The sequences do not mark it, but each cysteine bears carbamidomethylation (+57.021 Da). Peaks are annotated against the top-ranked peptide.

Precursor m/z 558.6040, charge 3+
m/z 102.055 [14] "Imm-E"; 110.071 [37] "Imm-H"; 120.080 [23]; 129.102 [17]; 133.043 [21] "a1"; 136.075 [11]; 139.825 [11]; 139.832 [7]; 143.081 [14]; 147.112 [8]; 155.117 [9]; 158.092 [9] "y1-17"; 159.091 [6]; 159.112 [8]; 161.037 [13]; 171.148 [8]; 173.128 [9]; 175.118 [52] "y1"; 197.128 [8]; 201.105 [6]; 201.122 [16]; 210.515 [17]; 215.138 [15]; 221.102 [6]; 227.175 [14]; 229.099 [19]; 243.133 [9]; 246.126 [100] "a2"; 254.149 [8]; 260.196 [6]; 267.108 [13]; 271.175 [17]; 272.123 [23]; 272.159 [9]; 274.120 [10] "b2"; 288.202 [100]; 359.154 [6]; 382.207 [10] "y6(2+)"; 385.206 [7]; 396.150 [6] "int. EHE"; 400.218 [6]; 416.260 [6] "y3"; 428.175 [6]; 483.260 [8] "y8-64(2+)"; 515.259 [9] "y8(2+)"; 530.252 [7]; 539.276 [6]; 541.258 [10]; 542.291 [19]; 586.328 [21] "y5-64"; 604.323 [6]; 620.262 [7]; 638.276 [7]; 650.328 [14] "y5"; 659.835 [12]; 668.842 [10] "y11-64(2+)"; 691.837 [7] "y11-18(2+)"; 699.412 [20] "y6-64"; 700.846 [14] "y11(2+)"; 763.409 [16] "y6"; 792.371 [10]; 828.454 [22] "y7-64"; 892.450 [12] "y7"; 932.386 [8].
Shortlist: {"CIELEHELSM(ox)LQR": "99%"}
Molecular formula: C69H116N20O24S2; Monoisotopic mass: 1672.7913 Da; Matched intensity: 43%; Bonds covered: 7 of 12; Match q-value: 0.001; Source protein: GRIP and coiled-coil domain-containing protein 2-like (LOC116301995, A0A6P8IJG5); Precursor neutral mass: 1672.790 Da; Residues whose order the peaks leave open: C1-I2, E3-E5, S9-M10, L11-Q12

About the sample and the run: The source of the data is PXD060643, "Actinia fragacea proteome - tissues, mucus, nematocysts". Material from Actinia fragacea was analysed. The sample: extract: SDT buffer protein extract, trypsin digest. Digestion protease: trypsin. The instrument in this experiment was Q Exactive HF; ions were fragmented by HCD.